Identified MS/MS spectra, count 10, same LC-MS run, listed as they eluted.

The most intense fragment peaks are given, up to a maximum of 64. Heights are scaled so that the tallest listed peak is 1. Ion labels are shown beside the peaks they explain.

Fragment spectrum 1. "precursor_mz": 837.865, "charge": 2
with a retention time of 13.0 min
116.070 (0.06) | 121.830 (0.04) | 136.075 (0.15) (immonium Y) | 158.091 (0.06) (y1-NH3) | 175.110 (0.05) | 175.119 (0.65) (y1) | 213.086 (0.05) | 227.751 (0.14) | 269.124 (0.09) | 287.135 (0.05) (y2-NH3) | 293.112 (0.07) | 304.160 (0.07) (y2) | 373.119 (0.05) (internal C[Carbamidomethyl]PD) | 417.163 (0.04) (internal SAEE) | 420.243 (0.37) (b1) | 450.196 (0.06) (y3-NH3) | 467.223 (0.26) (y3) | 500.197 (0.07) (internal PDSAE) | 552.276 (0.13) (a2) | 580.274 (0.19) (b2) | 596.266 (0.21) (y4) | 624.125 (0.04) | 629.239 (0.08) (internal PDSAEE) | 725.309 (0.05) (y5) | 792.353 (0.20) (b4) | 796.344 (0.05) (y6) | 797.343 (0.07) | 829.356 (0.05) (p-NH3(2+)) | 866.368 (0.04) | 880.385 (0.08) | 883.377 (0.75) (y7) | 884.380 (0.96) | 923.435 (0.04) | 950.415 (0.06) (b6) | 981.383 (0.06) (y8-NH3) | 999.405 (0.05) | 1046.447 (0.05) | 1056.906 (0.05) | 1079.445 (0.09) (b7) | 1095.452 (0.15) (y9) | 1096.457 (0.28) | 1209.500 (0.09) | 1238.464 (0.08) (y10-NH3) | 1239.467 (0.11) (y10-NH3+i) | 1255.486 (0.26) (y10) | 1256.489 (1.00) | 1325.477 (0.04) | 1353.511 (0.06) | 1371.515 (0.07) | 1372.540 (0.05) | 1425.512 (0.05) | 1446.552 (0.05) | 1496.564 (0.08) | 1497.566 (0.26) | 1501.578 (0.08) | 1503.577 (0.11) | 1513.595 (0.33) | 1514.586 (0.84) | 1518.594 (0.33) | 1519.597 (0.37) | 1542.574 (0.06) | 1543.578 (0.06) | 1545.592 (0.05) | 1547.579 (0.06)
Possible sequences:
1. [TMTpro]-DC[Carbamidomethyl]PDSAEEYER: firm
Formula: C62[13C]7H104N16[15N]2O28S
Monoisotopic mass: 1673.7164 Da
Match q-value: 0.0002
Organism: Homo sapiens

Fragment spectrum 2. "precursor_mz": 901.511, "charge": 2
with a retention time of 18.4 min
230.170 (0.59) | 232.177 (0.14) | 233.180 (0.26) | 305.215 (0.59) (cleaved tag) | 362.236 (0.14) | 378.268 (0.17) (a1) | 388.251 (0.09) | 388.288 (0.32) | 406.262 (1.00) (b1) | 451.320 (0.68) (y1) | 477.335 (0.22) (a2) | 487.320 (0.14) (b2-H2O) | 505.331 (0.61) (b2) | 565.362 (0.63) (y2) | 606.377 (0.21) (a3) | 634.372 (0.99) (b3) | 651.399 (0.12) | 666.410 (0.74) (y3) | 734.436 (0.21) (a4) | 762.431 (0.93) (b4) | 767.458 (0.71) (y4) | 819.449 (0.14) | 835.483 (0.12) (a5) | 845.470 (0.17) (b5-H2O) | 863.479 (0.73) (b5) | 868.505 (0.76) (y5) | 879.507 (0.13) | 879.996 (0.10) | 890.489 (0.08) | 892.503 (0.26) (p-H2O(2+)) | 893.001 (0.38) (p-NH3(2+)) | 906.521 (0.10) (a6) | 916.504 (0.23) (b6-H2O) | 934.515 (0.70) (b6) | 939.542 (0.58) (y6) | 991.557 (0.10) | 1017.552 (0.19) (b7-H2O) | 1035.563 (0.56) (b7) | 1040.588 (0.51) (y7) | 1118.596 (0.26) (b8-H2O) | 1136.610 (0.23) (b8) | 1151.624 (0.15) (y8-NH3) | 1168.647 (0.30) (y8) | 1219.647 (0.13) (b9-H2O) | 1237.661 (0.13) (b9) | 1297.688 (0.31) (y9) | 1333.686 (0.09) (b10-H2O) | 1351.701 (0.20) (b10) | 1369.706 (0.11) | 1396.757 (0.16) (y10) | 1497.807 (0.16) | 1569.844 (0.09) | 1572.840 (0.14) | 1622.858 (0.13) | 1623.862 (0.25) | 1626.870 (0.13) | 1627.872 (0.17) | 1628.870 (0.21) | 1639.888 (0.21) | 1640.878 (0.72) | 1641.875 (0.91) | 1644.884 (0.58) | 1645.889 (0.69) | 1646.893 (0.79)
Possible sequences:
1. [TMTpro]-TVEQTATTTNK[TMTpro]: firm
Formula: C64[13C]14H134N16[15N]4O27
Monoisotopic mass: 1801.0078 Da
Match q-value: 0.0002
Organism: Homo sapiens

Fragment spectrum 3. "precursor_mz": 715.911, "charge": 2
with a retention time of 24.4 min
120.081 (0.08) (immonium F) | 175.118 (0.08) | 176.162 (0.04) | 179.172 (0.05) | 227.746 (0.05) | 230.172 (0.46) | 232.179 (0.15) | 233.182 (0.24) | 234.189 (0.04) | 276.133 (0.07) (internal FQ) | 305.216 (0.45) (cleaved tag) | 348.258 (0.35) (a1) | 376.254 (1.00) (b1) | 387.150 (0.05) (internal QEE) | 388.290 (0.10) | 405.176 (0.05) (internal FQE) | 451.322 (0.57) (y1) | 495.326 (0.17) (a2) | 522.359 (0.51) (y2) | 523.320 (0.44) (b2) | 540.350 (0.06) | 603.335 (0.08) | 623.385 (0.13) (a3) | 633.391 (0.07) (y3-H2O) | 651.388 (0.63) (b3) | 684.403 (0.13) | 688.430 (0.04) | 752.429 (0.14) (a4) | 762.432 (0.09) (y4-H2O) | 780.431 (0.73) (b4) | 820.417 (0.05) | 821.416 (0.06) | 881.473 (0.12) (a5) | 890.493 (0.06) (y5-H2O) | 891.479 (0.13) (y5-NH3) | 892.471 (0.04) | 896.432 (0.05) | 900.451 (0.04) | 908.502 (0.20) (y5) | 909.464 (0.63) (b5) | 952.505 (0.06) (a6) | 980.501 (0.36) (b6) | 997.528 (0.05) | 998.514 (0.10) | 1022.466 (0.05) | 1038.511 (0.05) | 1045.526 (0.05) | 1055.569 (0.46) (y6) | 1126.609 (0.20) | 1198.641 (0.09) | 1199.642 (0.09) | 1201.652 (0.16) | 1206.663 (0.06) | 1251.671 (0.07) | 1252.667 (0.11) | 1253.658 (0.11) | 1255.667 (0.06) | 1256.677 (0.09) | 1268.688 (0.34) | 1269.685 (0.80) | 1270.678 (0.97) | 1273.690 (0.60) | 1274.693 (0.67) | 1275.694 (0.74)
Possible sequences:
1. [TMTpro]-AFQEEAK[TMTpro]: firm
Formula: C52[13C]14H105N11[15N]4O19
Monoisotopic mass: 1429.8062 Da
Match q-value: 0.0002
Organism: Homo sapiens

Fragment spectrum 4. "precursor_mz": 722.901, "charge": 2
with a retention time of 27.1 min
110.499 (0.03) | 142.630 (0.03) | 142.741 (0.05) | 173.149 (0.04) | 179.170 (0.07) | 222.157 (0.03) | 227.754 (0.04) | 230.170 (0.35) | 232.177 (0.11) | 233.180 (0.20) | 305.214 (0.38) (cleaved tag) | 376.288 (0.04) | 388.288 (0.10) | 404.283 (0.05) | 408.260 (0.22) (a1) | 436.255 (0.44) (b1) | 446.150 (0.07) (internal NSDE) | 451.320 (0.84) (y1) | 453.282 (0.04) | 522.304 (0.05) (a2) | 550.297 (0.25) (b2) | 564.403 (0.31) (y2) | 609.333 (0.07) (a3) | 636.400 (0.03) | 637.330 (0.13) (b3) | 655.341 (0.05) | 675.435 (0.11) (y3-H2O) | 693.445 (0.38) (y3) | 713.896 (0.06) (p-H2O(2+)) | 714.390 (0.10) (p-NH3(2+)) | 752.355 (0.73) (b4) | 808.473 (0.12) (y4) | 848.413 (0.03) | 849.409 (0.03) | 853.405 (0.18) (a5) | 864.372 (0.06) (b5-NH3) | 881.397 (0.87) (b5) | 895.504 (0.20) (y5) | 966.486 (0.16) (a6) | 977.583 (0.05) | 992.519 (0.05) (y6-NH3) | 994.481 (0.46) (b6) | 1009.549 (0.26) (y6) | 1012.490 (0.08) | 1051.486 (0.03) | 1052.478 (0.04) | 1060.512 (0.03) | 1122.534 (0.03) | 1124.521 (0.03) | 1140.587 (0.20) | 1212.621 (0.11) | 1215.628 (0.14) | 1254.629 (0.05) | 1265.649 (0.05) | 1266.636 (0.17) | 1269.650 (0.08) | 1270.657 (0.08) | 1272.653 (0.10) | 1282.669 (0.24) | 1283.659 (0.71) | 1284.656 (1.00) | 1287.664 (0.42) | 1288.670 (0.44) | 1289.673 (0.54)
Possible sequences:
1. [TMTpro]-MNSDEIK[TMTpro]: firm
Formula: C49[13C]14H107N11[15N]4O20S
Monoisotopic mass: 1443.7889 Da
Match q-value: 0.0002
Organism: Homo sapiens

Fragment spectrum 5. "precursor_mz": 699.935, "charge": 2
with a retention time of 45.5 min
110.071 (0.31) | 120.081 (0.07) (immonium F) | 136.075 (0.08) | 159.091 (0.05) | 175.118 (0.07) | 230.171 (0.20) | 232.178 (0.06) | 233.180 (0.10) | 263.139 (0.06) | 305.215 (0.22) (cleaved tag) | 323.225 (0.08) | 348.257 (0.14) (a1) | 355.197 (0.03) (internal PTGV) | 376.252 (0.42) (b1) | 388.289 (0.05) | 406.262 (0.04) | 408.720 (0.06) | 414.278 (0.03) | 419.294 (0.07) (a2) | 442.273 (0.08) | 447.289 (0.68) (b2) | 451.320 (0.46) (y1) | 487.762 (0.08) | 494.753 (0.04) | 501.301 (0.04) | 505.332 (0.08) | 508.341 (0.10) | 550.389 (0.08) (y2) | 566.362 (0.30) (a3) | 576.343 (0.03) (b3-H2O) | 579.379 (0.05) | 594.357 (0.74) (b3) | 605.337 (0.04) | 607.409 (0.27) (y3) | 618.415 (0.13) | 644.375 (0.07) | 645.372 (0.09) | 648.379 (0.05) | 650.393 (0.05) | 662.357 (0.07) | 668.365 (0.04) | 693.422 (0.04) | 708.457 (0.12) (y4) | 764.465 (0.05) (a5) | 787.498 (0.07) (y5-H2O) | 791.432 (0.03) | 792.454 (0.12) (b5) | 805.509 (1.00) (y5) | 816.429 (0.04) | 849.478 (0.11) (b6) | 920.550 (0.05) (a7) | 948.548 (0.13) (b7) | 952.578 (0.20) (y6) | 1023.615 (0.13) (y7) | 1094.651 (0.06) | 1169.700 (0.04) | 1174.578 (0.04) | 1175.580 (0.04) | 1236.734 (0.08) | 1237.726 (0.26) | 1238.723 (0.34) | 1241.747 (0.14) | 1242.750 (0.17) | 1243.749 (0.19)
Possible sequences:
1. [TMTpro]-AAFPTGVK[TMTpro]: firm
Formula: C53[13C]14H109N11[15N]4O16
Monoisotopic mass: 1397.8528 Da
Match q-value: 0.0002
Organism: Homo sapiens
Likely interfering peptide: [TMTpro]-HYGPGWVSM[Oxidation]ANAGK[TMTpro] (3+), giving y2 = 508.341 | y3 = 579.379 | b2 = 605.337 | b3 = 662.357 | y4 = 693.422 | b5 = 816.429

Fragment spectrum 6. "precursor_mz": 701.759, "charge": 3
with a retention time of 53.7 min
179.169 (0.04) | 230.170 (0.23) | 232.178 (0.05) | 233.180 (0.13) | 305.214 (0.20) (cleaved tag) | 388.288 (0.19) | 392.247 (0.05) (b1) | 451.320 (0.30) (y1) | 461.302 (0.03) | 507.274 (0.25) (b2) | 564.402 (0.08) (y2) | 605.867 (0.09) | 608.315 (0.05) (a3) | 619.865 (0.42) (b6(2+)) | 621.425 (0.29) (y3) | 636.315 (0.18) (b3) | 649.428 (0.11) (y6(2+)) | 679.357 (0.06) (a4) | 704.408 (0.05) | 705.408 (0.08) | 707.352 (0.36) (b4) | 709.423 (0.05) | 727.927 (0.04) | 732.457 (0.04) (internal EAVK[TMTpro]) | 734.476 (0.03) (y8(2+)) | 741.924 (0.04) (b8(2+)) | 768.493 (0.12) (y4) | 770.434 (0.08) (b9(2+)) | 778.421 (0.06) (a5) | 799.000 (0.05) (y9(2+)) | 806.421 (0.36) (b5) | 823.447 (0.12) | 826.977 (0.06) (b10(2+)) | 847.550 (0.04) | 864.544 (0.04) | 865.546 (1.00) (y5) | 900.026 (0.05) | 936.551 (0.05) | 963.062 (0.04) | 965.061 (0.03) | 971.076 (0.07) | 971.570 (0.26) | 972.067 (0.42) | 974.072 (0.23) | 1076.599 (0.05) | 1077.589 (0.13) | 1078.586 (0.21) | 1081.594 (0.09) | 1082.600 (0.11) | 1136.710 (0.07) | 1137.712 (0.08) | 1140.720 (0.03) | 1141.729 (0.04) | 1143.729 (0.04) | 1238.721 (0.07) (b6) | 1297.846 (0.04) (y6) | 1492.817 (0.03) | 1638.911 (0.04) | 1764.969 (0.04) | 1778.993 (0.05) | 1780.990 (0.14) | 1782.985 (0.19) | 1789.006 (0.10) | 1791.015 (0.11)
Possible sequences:
1. [TMTpro]-SDEAVK[TMTpro]PFGLK[TMTpro]: firm
Formula: C78[13C]21H162N16[15N]6O26
Monoisotopic mass: 2102.2557 Da
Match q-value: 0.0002
Organism: Homo sapiens

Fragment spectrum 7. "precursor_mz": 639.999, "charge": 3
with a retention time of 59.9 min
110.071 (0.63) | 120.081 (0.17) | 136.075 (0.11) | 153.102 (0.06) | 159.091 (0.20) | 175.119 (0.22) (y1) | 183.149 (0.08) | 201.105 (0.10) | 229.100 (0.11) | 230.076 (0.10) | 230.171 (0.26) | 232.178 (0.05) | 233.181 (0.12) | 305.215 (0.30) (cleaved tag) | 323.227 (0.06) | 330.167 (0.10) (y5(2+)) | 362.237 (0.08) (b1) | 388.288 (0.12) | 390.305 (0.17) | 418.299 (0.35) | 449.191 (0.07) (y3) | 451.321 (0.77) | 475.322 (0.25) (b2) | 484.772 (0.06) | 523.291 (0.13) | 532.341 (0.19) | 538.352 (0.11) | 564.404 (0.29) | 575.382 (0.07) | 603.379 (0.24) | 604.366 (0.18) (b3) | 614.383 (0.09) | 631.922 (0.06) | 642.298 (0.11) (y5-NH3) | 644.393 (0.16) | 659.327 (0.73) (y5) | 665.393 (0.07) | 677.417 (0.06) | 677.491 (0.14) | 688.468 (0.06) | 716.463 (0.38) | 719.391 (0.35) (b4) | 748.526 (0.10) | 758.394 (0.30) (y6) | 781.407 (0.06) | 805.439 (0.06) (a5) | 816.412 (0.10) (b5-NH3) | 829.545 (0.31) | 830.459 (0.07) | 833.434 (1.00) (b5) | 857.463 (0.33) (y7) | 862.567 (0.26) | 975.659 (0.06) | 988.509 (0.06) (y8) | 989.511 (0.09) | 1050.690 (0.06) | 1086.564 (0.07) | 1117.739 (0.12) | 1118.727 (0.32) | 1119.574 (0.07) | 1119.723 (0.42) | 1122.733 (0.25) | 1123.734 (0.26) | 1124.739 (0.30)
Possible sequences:
1. [TMTpro]-GIEDNPMVVPLC[Carbamidomethyl]NR: firm
Formula: C75[13C]7H137N21[15N]2O25S2
Monoisotopic mass: 1916.9773 Da
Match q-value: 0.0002
Organism: Homo sapiens

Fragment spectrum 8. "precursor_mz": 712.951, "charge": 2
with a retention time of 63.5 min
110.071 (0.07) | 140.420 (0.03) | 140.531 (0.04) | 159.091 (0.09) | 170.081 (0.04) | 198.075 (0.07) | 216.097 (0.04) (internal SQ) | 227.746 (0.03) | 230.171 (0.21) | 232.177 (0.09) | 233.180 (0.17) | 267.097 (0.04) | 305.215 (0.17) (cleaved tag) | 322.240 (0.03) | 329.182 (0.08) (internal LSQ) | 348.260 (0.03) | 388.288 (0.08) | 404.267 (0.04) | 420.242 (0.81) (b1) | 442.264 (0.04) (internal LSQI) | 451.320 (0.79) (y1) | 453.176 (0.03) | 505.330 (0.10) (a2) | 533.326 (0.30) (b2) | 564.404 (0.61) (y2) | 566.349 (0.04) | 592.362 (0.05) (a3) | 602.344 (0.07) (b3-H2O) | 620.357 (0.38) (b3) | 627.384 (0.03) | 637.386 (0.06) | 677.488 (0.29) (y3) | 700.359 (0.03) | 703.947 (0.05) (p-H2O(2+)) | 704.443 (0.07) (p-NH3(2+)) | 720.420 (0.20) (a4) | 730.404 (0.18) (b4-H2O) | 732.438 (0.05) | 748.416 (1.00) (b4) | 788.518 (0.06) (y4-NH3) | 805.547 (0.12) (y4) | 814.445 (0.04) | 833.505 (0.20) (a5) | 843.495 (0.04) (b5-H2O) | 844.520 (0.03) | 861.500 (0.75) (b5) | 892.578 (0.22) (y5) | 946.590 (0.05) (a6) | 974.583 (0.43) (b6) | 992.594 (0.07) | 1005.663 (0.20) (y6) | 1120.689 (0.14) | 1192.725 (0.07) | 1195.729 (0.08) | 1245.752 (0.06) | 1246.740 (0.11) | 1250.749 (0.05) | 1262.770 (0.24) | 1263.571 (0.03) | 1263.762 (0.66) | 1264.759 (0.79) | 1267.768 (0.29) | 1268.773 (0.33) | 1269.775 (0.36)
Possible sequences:
1. [TMTpro]-DLSQILK[TMTpro]: firm
Formula: C52[13C]14H115N11[15N]4O18
Monoisotopic mass: 1423.8896 Da
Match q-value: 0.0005

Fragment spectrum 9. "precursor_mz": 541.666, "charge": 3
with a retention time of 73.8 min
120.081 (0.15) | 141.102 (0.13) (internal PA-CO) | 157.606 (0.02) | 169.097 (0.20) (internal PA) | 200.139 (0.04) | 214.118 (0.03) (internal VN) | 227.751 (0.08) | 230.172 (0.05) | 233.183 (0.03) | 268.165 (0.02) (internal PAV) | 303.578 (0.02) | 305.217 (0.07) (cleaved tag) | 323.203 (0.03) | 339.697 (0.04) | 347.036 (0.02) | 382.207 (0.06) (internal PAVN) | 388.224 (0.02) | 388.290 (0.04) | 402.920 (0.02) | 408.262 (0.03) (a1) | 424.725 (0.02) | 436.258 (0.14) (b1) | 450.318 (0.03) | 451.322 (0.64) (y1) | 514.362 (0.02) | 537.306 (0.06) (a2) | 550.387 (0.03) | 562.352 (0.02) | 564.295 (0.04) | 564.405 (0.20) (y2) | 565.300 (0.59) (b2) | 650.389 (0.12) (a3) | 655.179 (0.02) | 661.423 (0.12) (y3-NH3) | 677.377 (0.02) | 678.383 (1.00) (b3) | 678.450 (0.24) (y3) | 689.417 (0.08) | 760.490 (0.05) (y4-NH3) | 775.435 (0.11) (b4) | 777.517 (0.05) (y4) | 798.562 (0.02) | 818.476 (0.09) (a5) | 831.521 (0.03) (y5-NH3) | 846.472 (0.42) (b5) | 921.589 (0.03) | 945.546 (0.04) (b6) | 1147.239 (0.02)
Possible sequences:
1. [TMTpro]-MELPAVNLK[TMTpro]: firm
Formula: C61[13C]14H129N13[15N]4O19S
Monoisotopic mass: 1621.9722 Da
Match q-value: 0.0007
Organism: Homo sapiens

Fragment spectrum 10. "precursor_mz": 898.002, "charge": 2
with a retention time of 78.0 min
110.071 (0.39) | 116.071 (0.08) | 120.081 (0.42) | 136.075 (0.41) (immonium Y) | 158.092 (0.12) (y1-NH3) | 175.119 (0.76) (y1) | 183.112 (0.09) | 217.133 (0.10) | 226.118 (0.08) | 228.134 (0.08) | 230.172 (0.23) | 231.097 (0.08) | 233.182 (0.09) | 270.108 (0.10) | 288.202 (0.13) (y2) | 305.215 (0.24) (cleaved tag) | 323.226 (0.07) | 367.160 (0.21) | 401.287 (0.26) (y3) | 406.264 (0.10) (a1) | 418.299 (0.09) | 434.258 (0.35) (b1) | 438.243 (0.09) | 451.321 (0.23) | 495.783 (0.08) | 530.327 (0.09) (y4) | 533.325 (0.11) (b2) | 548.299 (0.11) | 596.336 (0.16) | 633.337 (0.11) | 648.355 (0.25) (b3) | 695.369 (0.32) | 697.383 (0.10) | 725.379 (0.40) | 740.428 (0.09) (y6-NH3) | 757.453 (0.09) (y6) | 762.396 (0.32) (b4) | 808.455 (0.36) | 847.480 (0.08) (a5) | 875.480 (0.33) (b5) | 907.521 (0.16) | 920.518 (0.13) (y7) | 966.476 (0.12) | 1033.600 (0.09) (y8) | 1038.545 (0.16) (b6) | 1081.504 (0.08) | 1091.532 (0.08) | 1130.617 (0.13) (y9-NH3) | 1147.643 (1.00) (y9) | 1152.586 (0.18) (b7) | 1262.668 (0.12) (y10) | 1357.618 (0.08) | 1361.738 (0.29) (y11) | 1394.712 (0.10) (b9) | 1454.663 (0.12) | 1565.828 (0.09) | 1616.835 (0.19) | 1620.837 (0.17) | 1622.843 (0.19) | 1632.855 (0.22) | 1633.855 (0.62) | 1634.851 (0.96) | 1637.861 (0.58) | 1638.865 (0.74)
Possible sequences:
1. [TMTpro]-EVDNLYNIEILR: firm
Formula: C74[13C]7H132N18[15N]2O25
Monoisotopic mass: 1793.9848 Da
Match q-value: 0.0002
Organism: Homo sapiens

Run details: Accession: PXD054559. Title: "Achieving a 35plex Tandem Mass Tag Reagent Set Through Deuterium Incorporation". Sample organism: Homo sapiens. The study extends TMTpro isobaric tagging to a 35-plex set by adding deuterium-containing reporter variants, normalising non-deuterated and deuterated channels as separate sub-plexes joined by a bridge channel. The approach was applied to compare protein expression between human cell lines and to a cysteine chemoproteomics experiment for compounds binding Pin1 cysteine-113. Experimental condition: material: cells. Cleaved with trypsin. Fragmentation | HCD.